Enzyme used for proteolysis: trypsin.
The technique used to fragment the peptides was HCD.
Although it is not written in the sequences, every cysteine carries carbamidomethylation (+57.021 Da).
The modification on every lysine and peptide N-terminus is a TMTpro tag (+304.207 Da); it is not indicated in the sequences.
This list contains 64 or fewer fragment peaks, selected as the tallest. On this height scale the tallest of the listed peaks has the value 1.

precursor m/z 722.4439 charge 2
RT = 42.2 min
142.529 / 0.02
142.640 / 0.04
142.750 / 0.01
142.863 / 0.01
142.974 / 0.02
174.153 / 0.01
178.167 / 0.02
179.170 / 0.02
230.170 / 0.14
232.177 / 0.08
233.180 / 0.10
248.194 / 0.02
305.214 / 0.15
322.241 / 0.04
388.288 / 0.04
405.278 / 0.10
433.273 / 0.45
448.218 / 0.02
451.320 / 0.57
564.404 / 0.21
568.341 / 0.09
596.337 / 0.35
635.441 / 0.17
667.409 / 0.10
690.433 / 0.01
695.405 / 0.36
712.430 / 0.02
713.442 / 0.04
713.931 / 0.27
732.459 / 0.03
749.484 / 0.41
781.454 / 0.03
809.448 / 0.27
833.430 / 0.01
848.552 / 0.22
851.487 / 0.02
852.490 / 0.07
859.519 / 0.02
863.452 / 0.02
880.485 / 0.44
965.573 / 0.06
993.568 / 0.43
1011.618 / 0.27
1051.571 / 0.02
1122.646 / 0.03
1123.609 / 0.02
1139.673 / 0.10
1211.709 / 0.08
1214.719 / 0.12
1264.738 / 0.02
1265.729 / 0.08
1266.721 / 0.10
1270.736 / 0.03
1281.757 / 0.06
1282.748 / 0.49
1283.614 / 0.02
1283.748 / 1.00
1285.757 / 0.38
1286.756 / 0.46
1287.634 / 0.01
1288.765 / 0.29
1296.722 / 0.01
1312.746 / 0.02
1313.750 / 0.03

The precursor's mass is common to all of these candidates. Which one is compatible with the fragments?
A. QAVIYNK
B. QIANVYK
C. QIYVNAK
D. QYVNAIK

D, QYVNAIK. Ion matches (b and y): 4 for A, 5 for B, 4 for C and 12 for D.

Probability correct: 0.99
Assigned peaks:
- 305.214: cleaved tag
- 405.278: a1+
- 433.273: b1+
- 448.218: int(YVNA)
- 451.320: y1+
- 564.404: y2+
- 568.341: a2+
- 596.337: b2+
- 635.441: y3+
- 667.409: a3+
- 695.405: b3+
- 713.442: precursor-H2O++
- 713.931: precursor-NH3++
- 732.459: y4-NH3+
- 749.484: y4+
- 781.454: a4+
- 809.448: b4+
- 848.552: y5+
- 852.490: a5+
- 863.452: b5-NH3+
- 880.485: b5+
- 965.573: a6+
- 993.568: b6+
- 1011.618: y6+